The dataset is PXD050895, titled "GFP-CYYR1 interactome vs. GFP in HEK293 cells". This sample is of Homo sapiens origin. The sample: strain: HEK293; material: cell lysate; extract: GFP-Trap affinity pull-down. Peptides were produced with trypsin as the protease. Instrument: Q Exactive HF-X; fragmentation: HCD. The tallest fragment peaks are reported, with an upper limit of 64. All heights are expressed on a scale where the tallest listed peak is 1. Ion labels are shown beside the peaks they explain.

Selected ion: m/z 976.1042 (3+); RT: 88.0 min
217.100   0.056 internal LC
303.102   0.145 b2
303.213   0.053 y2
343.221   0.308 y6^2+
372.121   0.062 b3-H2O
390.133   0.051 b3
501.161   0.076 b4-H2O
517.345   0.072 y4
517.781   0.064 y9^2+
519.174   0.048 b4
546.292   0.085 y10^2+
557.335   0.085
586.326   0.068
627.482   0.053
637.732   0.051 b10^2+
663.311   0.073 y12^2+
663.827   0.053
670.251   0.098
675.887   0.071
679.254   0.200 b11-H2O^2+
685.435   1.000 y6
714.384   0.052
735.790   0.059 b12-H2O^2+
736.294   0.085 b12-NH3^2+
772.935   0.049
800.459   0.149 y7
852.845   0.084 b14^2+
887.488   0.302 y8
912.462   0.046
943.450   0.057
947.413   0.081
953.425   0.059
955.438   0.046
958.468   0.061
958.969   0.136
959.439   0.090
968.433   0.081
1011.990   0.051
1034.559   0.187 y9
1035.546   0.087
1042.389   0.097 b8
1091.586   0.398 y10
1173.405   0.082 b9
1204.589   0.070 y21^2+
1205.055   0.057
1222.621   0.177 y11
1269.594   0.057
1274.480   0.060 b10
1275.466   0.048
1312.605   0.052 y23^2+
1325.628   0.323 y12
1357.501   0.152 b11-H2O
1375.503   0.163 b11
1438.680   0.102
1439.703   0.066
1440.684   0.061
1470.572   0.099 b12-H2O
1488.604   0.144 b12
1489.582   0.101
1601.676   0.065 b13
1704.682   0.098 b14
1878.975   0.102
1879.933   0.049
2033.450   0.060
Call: [Acetyl]-MESEEEQHMTTLLCMGFSDPATIRK (99%)
Mods: acetylation on the N-terminus
Chemical formula: C122H196N32O43S4
Calculated monoisotopic mass: 2925.3017 Da
Error: -3.7 ppm
Backbone bonds with an ion: 17 of 24
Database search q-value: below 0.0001
Organism: Homo sapiens
Neutral mass: 2925.291 Da
Order taken from the database: M1-E2, E5-H8, P20-A21, T22-I23, R24-K25